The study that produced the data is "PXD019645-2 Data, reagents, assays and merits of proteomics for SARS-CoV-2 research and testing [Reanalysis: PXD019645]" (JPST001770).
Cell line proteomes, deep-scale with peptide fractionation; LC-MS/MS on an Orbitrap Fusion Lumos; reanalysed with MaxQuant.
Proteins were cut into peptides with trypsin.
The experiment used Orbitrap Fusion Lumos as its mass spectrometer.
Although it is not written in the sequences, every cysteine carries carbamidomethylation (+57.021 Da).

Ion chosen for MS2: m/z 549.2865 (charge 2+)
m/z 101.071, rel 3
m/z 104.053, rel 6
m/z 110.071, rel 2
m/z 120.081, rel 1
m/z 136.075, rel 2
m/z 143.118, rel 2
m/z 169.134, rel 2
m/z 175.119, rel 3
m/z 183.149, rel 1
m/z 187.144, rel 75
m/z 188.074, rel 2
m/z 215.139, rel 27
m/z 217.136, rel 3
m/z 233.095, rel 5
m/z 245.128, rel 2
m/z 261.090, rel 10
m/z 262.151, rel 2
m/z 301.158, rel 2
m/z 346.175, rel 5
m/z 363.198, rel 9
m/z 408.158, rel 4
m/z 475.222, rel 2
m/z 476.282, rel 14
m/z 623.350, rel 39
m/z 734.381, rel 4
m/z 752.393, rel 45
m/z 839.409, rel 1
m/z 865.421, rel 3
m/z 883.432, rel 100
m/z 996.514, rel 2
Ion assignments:
104.053	imm M
120.081	imm F
175.119	y1
187.144	a2
215.139	b2
233.095	int ME-CO
261.090	int ME
262.151	y2
346.175	b3
363.198	y3
408.158	int MEF
475.222	b4
476.282	y4
623.350	y5
734.381	y6-H2O
752.393	y6
865.421	y7-H2O
883.432	y7
996.514	y8
Rank 1: TLMEFITSR [0.99]
Calculated mass: 1096.5587 Da; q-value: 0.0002; Observed mass: 1096.558 Da